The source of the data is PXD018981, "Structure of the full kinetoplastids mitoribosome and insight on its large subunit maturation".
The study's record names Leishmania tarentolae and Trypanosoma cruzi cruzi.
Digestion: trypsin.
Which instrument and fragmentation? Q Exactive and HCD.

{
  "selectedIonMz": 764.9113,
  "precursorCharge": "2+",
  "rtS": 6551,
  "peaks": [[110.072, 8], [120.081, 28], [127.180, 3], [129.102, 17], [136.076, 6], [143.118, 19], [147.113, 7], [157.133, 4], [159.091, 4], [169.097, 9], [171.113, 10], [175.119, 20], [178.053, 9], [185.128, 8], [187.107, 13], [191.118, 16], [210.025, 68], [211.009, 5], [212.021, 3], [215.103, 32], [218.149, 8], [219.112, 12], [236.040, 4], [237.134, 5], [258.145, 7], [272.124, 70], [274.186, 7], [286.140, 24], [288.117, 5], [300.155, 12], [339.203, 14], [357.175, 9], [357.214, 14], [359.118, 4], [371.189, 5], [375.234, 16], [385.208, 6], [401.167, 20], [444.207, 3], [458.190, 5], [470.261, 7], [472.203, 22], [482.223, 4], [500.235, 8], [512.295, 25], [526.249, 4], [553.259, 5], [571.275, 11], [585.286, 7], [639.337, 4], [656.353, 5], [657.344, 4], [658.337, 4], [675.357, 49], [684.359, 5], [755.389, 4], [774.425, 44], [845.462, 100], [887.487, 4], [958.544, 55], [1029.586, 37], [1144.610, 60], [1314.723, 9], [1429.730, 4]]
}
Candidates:
1. VDGLDALAVYHTVR (confidence 99%)
Modified residues: none
Formula: C68H109N19O21
Precursor mass error: +2.3 ppm
Intensity explained: 72%
Bond coverage: 13 of 13
Protein's organism: Leishmania tarentolae
Order not shown by the fragments: none
Interpreted peaks: [(175.119, "y1"), (274.186, "y2"), (375.234, "y3"), (512.295, "y4"), (675.357, "y5"), (774.425, "y6"), (845.462, "y7"), (958.544, "y8"), (1029.586, "y9"), (1144.610, "y10"), (1314.723, "y12"), (1429.730, "y13"), (215.103, "b2"), (272.124, "b3"), (385.208, "b4"), (500.235, "b5"), (571.275, "b6"), (684.359, "b7"), (755.389, "b8"), (657.344, "y5-H2O"), (658.337, "y5-NH3"), (482.223, "b5-H2O"), (553.259, "b6-H2O"), (187.107, "a2"), (357.214, "a4"), (143.118, "internal-GL-CO"), (157.133, "internal-AL-CO"), (171.113, "internal-GL"), (185.128, "internal-AL"), (286.140, "internal-DGL"), (300.155, "internal-LDA"), (357.175, "internal-GLDA"), (371.189, "internal-DALA"), (401.167, "internal-DGLD"), (110.072, "imm(H)"), (136.076, "imm(Y)")]